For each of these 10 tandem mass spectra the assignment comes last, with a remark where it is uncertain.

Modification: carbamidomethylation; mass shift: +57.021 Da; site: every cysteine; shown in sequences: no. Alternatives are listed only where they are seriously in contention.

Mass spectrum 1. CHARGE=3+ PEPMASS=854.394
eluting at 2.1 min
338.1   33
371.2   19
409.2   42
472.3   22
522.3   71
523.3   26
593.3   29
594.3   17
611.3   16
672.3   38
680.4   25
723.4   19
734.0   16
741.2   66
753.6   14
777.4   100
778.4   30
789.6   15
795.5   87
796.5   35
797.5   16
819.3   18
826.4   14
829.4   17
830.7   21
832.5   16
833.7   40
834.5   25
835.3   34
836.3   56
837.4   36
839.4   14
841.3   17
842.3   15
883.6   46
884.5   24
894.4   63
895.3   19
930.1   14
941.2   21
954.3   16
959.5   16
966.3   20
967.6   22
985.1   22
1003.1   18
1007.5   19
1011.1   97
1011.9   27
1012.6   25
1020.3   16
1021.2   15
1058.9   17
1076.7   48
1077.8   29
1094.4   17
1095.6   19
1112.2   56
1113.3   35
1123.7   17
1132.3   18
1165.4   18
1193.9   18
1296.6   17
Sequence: SGPGDEFYLQAMQELVDSALAYR at M+1
Est. probability: 30%
Not ruled out: SGPGEDFYLQAMQELVDSALAYR at M+1 (confidence 30%); SGPGEDFYLQAMQ(deam)ELVDSALAYR (confidence 25%)
Peak identities (first sequence):
338.1   33 <y2>
371.2   19 <none>
409.2   42 <y3>
472.3   22 <none>
522.3   71 <y4>
523.3   26 <y4 iso1>
593.3   29 <y5>
594.3   17 <none>
611.3   16 <none>
672.3   38 <none>
680.4   25 <y6>
723.4   19 <none>
734.0   16 <y13²⁺>
741.2   66 <none>
753.6   14 <none>
777.4   100 <b14²⁺>
778.4   30 <none>
789.6   15 <none>
795.5   87 <y7>
796.5   35 <y7 iso1>
797.5   16 <none>
819.3   18 <none>
826.4   14 <none>
829.4   17 <none>
830.7   21 <none>
832.5   16 <none>
833.7   40 <b15²⁺>
834.5   25 <none>
835.3   34 <b8-H2O>
836.3   56 <none>
837.4   36 <none>
839.4   14 <none>
841.3   17 <none>
842.3   15 <none>
883.6   46 <b16²⁺>
884.5   24 <none>
894.4   63 <y8>
895.3   19 <y8 iso1>
930.1   14 <none>
941.2   21 <b17²⁺>
954.3   16 <none>
959.5   16 <none>
966.3   20 <b9>
967.6   22 <none>
985.1   22 <none>
1003.1   18 <none>
1007.5   19 <y9>
1011.1   97 <b19-H2O²⁺>
1011.9   27 <none>
1012.6   25 <none>
1020.3   16 <b19²⁺>
1021.2   15 <none>
1058.9   17 <none>
1076.7   48 <b20²⁺>
1077.8   29 <none>
1094.4   17 <b10>
1095.6   19 <none>
1112.2   56 <b21²⁺>
1113.3   35 <none>
1123.7   17 <none>
1132.3   18 <none>
1165.4   18 <b11>
1193.9   18 <b22²⁺>
1296.6   17 <b12>

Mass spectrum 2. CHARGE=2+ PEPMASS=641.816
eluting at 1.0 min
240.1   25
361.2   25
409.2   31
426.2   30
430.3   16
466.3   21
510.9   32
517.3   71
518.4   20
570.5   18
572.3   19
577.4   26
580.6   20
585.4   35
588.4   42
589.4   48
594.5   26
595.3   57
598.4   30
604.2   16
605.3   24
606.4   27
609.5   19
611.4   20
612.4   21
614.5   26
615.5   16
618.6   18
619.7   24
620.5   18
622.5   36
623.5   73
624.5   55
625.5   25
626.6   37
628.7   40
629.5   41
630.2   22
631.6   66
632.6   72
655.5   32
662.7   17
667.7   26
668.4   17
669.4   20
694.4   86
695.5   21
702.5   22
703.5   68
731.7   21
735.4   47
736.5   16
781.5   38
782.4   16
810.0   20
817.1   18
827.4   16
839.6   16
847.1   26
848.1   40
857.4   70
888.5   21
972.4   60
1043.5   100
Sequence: (+26)-VNADYVEAFTK
Est. probability: 70%
Not ruled out: anything else (confidence 30%)
Peak identities:
240.1   25 <b2>
361.2   25 <none>
409.2   31 <b4-NH3>
426.2   30 <b4>
430.3   16 <none>
466.3   21 <y4>
510.9   32 <none>
517.3   71 <none>
518.4   20 <none>
570.5   18 <none>
572.3   19 <b5-NH3>
577.4   26 <none>
580.6   20 <none>
585.4   35 <none>
588.4   42 <none>
589.4   48 <b5>
594.5   26 <none>
595.3   57 <y5>
598.4   30 <none>
604.2   16 <none>
605.3   24 <none>
606.4   27 <none>
609.5   19 <none>
611.4   20 <none>
612.4   21 <none>
614.5   26 <none>
615.5   16 <none>
618.6   18 <none>
619.7   24 <none>
620.5   18 <none>
622.5   36 <none>
623.5   73 <none>
624.5   55 <none>
625.5   25 <none>
626.6   37 <none>
628.7   40 <none>
629.5   41 <none>
630.2   22 <none>
631.6   66 <none>
632.6   72 <precursor-H2O²⁺>
655.5   32 <none>
662.7   17 <none>
667.7   26 <none>
668.4   17 <none>
669.4   20 <none>
694.4   86 <y6>
695.5   21 <y6 iso1>
702.5   22 <none>
703.5   68 <none>
731.7   21 <none>
735.4   47 <none>
736.5   16 <none>
781.5   38 <none>
782.4   16 <none>
810.0   20 <none>
817.1   18 <none>
827.4   16 <none>
839.6   16 <none>
847.1   26 <none>
848.1   40 <none>
857.4   70 <y7>
888.5   21 <b8>
972.4   60 <y8>
1043.5   100 <y9>

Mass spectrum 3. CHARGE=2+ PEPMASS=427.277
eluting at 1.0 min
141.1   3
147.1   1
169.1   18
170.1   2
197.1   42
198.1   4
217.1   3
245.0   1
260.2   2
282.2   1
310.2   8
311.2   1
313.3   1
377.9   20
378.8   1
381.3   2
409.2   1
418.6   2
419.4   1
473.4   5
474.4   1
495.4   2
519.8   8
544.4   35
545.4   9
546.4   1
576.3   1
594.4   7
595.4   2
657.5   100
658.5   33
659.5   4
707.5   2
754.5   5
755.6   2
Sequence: unidentified

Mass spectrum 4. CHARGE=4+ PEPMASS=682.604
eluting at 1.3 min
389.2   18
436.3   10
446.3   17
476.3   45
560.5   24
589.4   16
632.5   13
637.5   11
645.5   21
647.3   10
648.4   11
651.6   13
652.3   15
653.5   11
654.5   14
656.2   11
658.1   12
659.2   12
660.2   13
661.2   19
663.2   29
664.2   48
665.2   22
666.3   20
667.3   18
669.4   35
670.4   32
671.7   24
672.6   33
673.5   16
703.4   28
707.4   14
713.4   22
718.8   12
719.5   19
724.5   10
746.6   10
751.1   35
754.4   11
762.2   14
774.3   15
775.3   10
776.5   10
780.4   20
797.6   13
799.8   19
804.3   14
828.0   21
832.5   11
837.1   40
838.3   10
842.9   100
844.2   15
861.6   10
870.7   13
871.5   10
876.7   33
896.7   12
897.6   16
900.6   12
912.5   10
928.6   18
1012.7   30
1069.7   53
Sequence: VTELLDLVGLGDKHDSYPANLSGGQK at M+1
Est. probability: 99%
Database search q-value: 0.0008
Peak identities:
389.2   18 <y4>
436.3   10 <none>
446.3   17 <none>
476.3   45 <y5>
560.5   24 <none>
589.4   16 <y6>
632.5   13 <none>
637.5   11 <none>
645.5   21 <none>
647.3   10 <none>
648.4   11 <none>
651.6   13 <none>
652.3   15 <none>
653.5   11 <none>
654.5   14 <none>
656.2   11 <none>
658.1   12 <none>
659.2   12 <none>
660.2   13 <none>
661.2   19 <none>
663.2   29 <none>
664.2   48 <none>
665.2   22 <none>
666.3   20 <none>
667.3   18 <none>
669.4   35 <none>
670.4   32 <none>
671.7   24 <none>
672.6   33 <none>
673.5   16 <none>
703.4   28 <y7>
707.4   14 <none>
713.4   22 <none>
718.8   12 <none>
719.5   19 <none>
724.5   10 <none>
746.6   10 <none>
751.1   35 <b21³⁺ or y14²⁺>
754.4   11 <none>
762.2   14 <none>
774.3   15 <y8>
775.3   10 <none>
776.5   10 <none>
780.4   20 <none>
797.6   13 <none>
799.8   19 <none>
804.3   14 <none>
828.0   21 <none>
832.5   11 <none>
837.1   40 <none>
838.3   10 <none>
842.9   100 <y24³⁺>
844.2   15 <none>
861.6   10 <none>
870.7   13 <none>
871.5   10 <none>
876.7   33 <y25³⁺>
896.7   12 <none>
897.6   16 <none>
900.6   12 <none>
912.5   10 <none>
928.6   18 <b17²⁺>
1012.7   30 <b19²⁺>
1069.7   53 <b20²⁺>

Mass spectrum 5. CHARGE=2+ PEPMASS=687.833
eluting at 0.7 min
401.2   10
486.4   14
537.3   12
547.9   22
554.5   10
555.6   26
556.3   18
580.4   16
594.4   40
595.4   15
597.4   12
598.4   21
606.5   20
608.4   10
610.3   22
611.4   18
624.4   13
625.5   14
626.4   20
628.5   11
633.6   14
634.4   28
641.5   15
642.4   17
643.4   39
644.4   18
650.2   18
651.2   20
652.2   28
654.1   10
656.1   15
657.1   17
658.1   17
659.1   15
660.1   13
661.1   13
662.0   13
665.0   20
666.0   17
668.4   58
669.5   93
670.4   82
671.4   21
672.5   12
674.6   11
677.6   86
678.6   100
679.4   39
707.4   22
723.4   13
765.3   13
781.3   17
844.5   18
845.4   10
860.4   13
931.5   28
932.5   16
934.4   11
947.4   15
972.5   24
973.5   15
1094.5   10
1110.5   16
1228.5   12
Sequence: YTYSH(ox)LGYNLK
Est. probability: 65%
Not ruled out: anything else (confidence 35%)
Peak identities:
401.2   10 <none>
486.4   14 <none>
537.3   12 <y4>
547.9   22 <none>
554.5   10 <none>
555.6   26 <none>
556.3   18 <none>
580.4   16 <none>
594.4   40 <y5>
595.4   15 <y5 iso1>
597.4   12 <none>
598.4   21 <none>
606.5   20 <none>
608.4   10 <none>
610.3   22 <none>
611.4   18 <none>
624.4   13 <none>
625.5   14 <none>
626.4   20 <none>
628.5   11 <none>
633.6   14 <none>
634.4   28 <none>
641.5   15 <none>
642.4   17 <none>
643.4   39 <none>
644.4   18 <none>
650.2   18 <none>
651.2   20 <none>
652.2   28 <none>
654.1   10 <none>
656.1   15 <none>
657.1   17 <none>
658.1   17 <none>
659.1   15 <none>
660.1   13 <none>
661.1   13 <none>
662.0   13 <none>
665.0   20 <none>
666.0   17 <none>
668.4   58 <b5>
669.5   93 <none>
670.4   82 <none>
671.4   21 <none>
672.5   12 <none>
674.6   11 <none>
677.6   86 <none>
678.6   100 <precursor-H2O²⁺>
679.4   39 <none>
707.4   22 <y6>
723.4   13 <none>
765.3   13 <none>
781.3   17 <b6>
844.5   18 <none>
845.4   10 <none>
860.4   13 <y7>
931.5   28 <none>
932.5   16 <none>
934.4   11 <none>
947.4   15 <y8>
972.5   24 <none>
973.5   15 <none>
1094.5   10 <none>
1110.5   16 <y9>
1228.5   12 <b10>

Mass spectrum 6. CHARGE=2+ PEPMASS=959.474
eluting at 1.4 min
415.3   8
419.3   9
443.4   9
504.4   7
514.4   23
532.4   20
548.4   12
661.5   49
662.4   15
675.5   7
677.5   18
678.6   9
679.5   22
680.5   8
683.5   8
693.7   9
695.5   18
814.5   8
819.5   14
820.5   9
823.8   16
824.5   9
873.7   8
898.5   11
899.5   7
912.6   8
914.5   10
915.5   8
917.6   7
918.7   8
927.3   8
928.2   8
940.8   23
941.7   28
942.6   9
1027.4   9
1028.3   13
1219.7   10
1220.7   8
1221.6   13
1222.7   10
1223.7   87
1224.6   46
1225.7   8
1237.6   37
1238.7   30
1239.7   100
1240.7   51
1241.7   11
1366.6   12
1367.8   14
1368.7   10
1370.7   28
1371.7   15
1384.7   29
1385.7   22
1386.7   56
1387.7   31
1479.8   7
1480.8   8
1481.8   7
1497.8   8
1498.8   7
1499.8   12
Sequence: ATVFIFP(ox)DLNTGNTTYK
Est. probability: 25%
Not ruled out: anything else (confidence 75%)
Peak identities:
415.3   8 <none>
419.3   9 <b4>
443.4   9 <none>
504.4   7 <a5>
514.4   23 <b5-H2O>
532.4   20 <b5>
548.4   12 <none>
661.5   49 <b6-H2O>
662.4   15 <b6-H2O iso1>
675.5   7 <none>
677.5   18 <none>
678.6   9 <none>
679.5   22 <b6>
680.5   8 <b6 iso1>
683.5   8 <y6>
693.7   9 <none>
695.5   18 <none>
814.5   8 <none>
819.5   14 <none>
820.5   9 <none>
823.8   16 <none>
824.5   9 <none>
873.7   8 <y15²⁺>
898.5   11 <y8>
899.5   7 <y8 iso1>
912.6   8 <none>
914.5   10 <none>
915.5   8 <none>
917.6   7 <none>
918.7   8 <none>
927.3   8 <none>
928.2   8 <none>
940.8   23 <none>
941.7   28 <none>
942.6   9 <none>
1027.4   9 <none>
1028.3   13 <none>
1219.7   10 <none>
1220.7   8 <none>
1221.6   13 <y11-H2O>
1222.7   10 <y11-H2O iso1>
1223.7   87 <none>
1224.6   46 <none>
1225.7   8 <none>
1237.6   37 <none>
1238.7   30 <none>
1239.7   100 <y11>
1240.7   51 <y11 iso1>
1241.7   11 <none>
1366.6   12 <none>
1367.8   14 <none>
1368.7   10 <none>
1370.7   28 <none>
1371.7   15 <none>
1384.7   29 <none>
1385.7   22 <none>
1386.7   56 <y12>
1387.7   31 <y12 iso1>
1479.8   7 <a14>
1480.8   8 <none>
1481.8   7 <none>
1497.8   8 <none>
1498.8   7 <none>
1499.8   12 <y13>

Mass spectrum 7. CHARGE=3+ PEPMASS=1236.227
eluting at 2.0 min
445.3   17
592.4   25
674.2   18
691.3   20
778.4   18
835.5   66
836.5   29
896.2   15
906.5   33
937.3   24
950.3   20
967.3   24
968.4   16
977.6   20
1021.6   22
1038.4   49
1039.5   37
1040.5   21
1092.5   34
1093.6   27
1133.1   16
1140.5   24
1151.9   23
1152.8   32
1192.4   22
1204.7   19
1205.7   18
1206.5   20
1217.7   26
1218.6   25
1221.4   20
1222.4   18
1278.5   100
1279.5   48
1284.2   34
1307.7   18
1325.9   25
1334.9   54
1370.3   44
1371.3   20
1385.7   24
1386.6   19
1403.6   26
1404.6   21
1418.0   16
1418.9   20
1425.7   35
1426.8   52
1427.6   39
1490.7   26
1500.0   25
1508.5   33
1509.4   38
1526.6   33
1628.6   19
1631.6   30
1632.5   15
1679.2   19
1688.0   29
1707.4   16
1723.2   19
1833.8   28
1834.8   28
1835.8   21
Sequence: YDANNIYLATTYSETLNMTTFGEDAAGDAFIANK at M+1
Est. probability: 80%
Not ruled out: anything else (confidence 20%)
Peak identities:
445.3   17 <y4>
592.4   25 <y5>
674.2   18 <b6-NH3>
691.3   20 <b6>
778.4   18 <y7>
835.5   66 <y8>
836.5   29 <y8 iso1>
896.2   15 <none>
906.5   33 <y9>
937.3   24 <y18²⁺>
950.3   20 <b8-NH3>
967.3   24 <b8>
968.4   16 <b8 iso1>
977.6   20 <y10>
1021.6   22 <none>
1038.4   49 <b9>
1039.5   37 <b9 iso1>
1040.5   21 <none>
1092.5   34 <y11>
1093.6   27 <y11 iso1>
1133.1   16 <none>
1140.5   24 <none>
1151.9   23 <y22²⁺>
1152.8   32 <none>
1192.4   22 <none>
1204.7   19 <none>
1205.7   18 <none>
1206.5   20 <none>
1217.7   26 <none>
1218.6   25 <none>
1221.4   20 <y12>
1222.4   18 <y12 iso1>
1278.5   100 <y13>
1279.5   48 <y13 iso1>
1284.2   34 <y24²⁺>
1307.7   18 <b23²⁺>
1325.9   25 <none>
1334.9   54 <y25²⁺>
1370.3   44 <y26²⁺>
1371.3   20 <none>
1385.7   24 <b12-H2O>
1386.6   19 <none>
1403.6   26 <b12>
1404.6   21 <b12 iso1>
1418.0   16 <none>
1418.9   20 <none>
1425.7   35 <y14>
1426.8   52 <y27²⁺>
1427.6   39 <none>
1490.7   26 <b13>
1500.0   25 <none>
1508.5   33 <y28²⁺>
1509.4   38 <none>
1526.6   33 <y15>
1628.6   19 <none>
1631.6   30 <b30²⁺>
1632.5   15 <none>
1679.2   19 <none>
1688.0   29 <b31²⁺>
1707.4   16 <none>
1723.2   19 <b32²⁺>
1833.8   28 <b16>
1834.8   28 <b16 iso1>
1835.8   21 <none>

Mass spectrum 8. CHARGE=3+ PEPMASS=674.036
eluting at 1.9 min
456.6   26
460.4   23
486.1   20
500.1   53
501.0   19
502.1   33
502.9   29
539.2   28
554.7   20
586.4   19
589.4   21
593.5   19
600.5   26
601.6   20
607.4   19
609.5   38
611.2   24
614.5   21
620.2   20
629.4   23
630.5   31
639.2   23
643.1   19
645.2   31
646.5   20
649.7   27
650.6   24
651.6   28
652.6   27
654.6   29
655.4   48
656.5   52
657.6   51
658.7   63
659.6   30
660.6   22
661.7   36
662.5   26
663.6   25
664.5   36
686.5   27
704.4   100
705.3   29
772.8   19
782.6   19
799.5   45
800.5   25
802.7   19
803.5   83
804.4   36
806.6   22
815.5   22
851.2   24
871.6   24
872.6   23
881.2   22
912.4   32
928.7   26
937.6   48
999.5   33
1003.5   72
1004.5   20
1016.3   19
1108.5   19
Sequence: FIKPAELLSW(diox)VDETVLK
Est. probability: 90%
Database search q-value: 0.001
Peak identities:
456.6   26 <none>
460.4   23 <y4>
486.1   20 <none>
500.1   53 <b9²⁺>
501.0   19 <none>
502.1   33 <none>
502.9   29 <none>
539.2   28 <none>
554.7   20 <y9²⁺>
586.4   19 <none>
589.4   21 <y5>
593.5   19 <none>
600.5   26 <none>
601.6   20 <none>
607.4   19 <none>
609.5   38 <b10²⁺>
611.2   24 <y10²⁺>
614.5   21 <none>
620.2   20 <none>
629.4   23 <none>
630.5   31 <none>
639.2   23 <none>
643.1   19 <none>
645.2   31 <none>
646.5   20 <none>
649.7   27 <none>
650.6   24 <none>
651.6   28 <none>
652.6   27 <none>
654.6   29 <none>
655.4   48 <none>
656.5   52 <none>
657.6   51 <none>
658.7   63 <none>
659.6   30 <none>
660.6   22 <none>
661.7   36 <none>
662.5   26 <none>
663.6   25 <none>
664.5   36 <none>
686.5   27 <b6>
704.4   100 <y6>
705.3   29 <y6 iso1>
772.8   19 <none>
782.6   19 <none>
799.5   45 <b7>
800.5   25 <b7 iso1>
802.7   19 <none>
803.5   83 <y7>
804.4   36 <y7 iso1>
806.6   22 <none>
815.5   22 <none>
851.2   24 <none>
871.6   24 <none>
872.6   23 <none>
881.2   22 <b15²⁺>
912.4   32 <none>
928.7   26 <none>
937.6   48 <none>
999.5   33 <b9>
1003.5   72 <none>
1004.5   20 <none>
1016.3   19 <none>
1108.5   19 <y9>

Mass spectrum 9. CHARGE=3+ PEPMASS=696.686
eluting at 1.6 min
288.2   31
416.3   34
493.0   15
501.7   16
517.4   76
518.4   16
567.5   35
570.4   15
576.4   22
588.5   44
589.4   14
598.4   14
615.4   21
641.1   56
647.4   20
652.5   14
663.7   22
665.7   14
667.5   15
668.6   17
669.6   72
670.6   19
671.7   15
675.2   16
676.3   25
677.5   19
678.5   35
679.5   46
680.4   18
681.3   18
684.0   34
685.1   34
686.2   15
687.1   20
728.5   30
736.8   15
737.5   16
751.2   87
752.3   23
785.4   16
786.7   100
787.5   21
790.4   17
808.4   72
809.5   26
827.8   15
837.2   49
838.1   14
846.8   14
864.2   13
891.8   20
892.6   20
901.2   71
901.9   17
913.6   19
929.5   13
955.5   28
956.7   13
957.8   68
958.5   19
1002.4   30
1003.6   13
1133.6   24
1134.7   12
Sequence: (+26)-IHAEVPLSEMFGYATQLR
Est. probability: 80%
Not ruled out: anything else (confidence 20%)
Peak identities:
288.2   31 <y2>
416.3   34 <y3>
493.0   15 <none>
501.7   16 <b9²⁺>
517.4   76 <y4>
518.4   16 <y4 iso1>
567.5   35 <b10²⁺>
570.4   15 <y5-H2O>
576.4   22 <b5>
588.5   44 <y5>
589.4   14 <y5 iso1>
598.4   14 <none>
615.4   21 <none>
641.1   56 <b11²⁺>
647.4   20 <none>
652.5   14 <none>
663.7   22 <none>
665.7   14 <none>
667.5   15 <none>
668.6   17 <none>
669.6   72 <b12²⁺>
670.6   19 <none>
671.7   15 <none>
675.2   16 <none>
676.3   25 <none>
677.5   19 <none>
678.5   35 <none>
679.5   46 <none>
680.4   18 <none>
681.3   18 <none>
684.0   34 <none>
685.1   34 <none>
686.2   15 <none>
687.1   20 <none>
728.5   30 <none>
736.8   15 <none>
737.5   16 <none>
751.2   87 <b13²⁺ or y6>
752.3   23 <none>
785.4   16 <none>
786.7   100 <b14²⁺ or b7>
787.5   21 <none>
790.4   17 <y7-H2O>
808.4   72 <y7>
809.5   26 <y7 iso1>
827.8   15 <none>
837.2   49 <b15²⁺>
838.1   14 <none>
846.8   14 <none>
864.2   13 <none>
891.8   20 <none>
892.6   20 <none>
901.2   71 <b16²⁺>
901.9   17 <none>
913.6   19 <none>
929.5   13 <none>
955.5   28 <y8>
956.7   13 <y8 iso1>
957.8   68 <b17²⁺>
958.5   19 <none>
1002.4   30 <b9>
1003.6   13 <b9 iso1>
1133.6   24 <b10>
1134.7   12 <b10 iso1>

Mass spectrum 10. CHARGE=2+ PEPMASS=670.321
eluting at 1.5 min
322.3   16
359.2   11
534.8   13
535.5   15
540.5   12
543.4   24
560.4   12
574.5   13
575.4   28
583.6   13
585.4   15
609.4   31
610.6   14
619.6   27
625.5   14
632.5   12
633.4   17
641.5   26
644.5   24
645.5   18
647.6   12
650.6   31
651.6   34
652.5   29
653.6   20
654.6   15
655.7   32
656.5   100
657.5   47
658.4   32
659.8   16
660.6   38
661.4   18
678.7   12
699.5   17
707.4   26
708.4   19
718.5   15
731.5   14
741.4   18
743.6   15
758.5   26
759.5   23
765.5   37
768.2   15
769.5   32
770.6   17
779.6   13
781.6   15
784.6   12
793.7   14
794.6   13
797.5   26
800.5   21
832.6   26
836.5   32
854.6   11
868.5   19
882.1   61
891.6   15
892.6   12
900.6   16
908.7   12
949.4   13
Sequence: DGW(diox)LAGVTWFR
Est. probability: 35%
Not ruled out: anything else (confidence 65%)
Peak identities:
322.3   16 <y2>
359.2   11 <none>
534.8   13 <none>
535.5   15 <none>
540.5   12 <none>
543.4   24 <none>
560.4   12 <none>
574.5   13 <none>
575.4   28 <b5>
583.6   13 <none>
585.4   15 <none>
609.4   31 <y4>
610.6   14 <y4 iso1>
619.6   27 <none>
625.5   14 <none>
632.5   12 <none>
633.4   17 <none>
641.5   26 <none>
644.5   24 <none>
645.5   18 <none>
647.6   12 <none>
650.6   31 <none>
651.6   34 <none>
652.5   29 <none>
653.6   20 <none>
654.6   15 <none>
655.7   32 <none>
656.5   100 <none>
657.5   47 <none>
658.4   32 <none>
659.8   16 <none>
660.6   38 <none>
661.4   18 <none>
678.7   12 <none>
699.5   17 <none>
707.4   26 <none>
708.4   19 <none>
718.5   15 <none>
731.5   14 <b7>
741.4   18 <none>
743.6   15 <none>
758.5   26 <none>
759.5   23 <none>
765.5   37 <y6>
768.2   15 <none>
769.5   32 <none>
770.6   17 <none>
779.6   13 <none>
781.6   15 <none>
784.6   12 <none>
793.7   14 <none>
794.6   13 <none>
797.5   26 <none>
800.5   21 <none>
832.6   26 <b8>
836.5   32 <y7>
854.6   11 <none>
868.5   19 <none>
882.1   61 <none>
891.6   15 <none>
892.6   12 <none>
900.6   16 <none>
908.7   12 <none>
949.4   13 <none>

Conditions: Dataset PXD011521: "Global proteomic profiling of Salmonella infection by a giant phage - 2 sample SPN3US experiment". The study profiles the proteome of Salmonella enterica serovar Typhimurium cells infected with the giant phage SPN3US. It compares them with an uninfected culture at 20 minutes post infection. Each sample's gel lane was cut into six slices that were analysed separately. Peptides were produced with trypsin as the protease. Spectrometer: LTQ Orbitrap Velos. MS2 resolution: low (0.5 m/z tolerance).